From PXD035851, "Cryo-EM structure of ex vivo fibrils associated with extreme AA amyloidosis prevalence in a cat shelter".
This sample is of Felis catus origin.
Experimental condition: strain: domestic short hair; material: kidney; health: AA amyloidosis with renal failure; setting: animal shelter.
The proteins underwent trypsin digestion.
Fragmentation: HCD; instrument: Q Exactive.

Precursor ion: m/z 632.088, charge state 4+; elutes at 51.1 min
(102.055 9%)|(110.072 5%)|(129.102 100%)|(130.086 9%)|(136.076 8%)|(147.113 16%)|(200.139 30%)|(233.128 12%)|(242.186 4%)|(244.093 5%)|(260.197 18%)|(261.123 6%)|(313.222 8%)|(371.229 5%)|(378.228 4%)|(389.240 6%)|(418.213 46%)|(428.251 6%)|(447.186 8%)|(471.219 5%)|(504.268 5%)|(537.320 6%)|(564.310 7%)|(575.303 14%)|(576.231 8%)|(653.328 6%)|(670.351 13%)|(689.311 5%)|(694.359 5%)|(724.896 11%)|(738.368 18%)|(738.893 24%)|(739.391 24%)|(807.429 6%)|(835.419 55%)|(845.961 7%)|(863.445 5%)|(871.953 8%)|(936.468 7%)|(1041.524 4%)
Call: AKIDQNIEELKGHLTPYADELK
ID confidence: 99%
Formula: C112H181N29O37
Theoretical neutral mass: 2524.3173 Da
Share of listed intensity explained: 95%
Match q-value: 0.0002
Protein: Apolipoprotein A-IV (APOA4, M3W955)
Protein positions: 188-209
Observed mass: 2524.323 Da
Order not fixed by the main ion series: A1-K2, Q5-N6, L10-H13
What each peak is: 129.102 is y1-18, 835.419 is y7, 418.213 is y7^2+, 200.139 is b2, 739.391 is b13^2+ 13C, 738.893 is b13^2+, 260.197 is y2, 738.368 is y6, 147.113 is y1, 575.303 is y5, 670.351 is b6, 233.128 is internal PY-28, 130.086 is y1-17, 102.055 is E immonium, 576.231 is internal PYADE, 871.953 is y15^2+, 447.186 is internal PYAD, 313.222 is b3, 136.076 is Y immonium, 845.961 is b15^2+, 936.468 is y8, 564.310 is b15^3+, 428.251 is b4, 389.240 is y3, 807.429 is y14^2+, 653.328 is b6-17, 261.123 is internal PY, 110.072 is H immonium, 371.229 is y3-18, 244.093 is internal DQ, 689.311 is internal PYADEL, 863.445 is y15-17^2+, 471.219 is internal IDQN, 504.268 is y4, 1041.524 is b9, 242.186 is y2-18